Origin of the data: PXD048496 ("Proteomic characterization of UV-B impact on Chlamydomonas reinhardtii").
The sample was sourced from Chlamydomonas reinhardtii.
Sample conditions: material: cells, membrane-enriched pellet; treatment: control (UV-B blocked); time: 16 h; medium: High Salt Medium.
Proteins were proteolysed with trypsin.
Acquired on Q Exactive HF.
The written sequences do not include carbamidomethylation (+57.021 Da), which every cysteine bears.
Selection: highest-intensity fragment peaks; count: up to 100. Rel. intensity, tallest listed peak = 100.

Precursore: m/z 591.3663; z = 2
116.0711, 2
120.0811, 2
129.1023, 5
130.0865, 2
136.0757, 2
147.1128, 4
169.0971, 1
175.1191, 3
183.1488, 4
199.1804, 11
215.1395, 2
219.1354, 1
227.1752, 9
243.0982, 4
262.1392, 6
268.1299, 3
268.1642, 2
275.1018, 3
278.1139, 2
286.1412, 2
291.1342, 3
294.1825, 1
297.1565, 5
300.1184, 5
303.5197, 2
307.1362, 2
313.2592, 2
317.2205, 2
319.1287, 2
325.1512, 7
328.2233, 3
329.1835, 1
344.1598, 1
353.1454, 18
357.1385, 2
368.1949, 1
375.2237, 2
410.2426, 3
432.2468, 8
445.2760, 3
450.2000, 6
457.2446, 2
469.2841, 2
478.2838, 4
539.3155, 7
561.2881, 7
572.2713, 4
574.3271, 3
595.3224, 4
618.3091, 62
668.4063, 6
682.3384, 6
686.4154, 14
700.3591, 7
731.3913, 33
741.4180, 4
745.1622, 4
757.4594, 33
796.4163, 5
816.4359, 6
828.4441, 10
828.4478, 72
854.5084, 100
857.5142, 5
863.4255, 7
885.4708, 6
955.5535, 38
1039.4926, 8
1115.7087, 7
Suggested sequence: ILTPAQLQGLK
Reliability: almost certain
Mods: none | Precursor error: +0.1 ppm | Matched intensity: 39% | Bonds covered: 7 of 10 | Protein: Uncharacterized protein (CHLRE_17g734516v5, A8IW48) | Position in protein: 351-361 | Organism: Chlamydomonas reinhardtii | Measured neutral mass: 1180.718 Da
Assignments: y1 147.1128; y3 317.2205; y4 445.2760; y6 686.4154; y7 757.4594; y8 854.5084; y9 955.5535; y9(2+) 478.2838; b2 227.1752; b3 328.2233; y1-18 129.1023; y1-17 130.0865; y9-18(2+) 469.2841; a2 199.1804; int PAQ 297.1565; int PAQL 410.2426; int PAQLQG 595.3224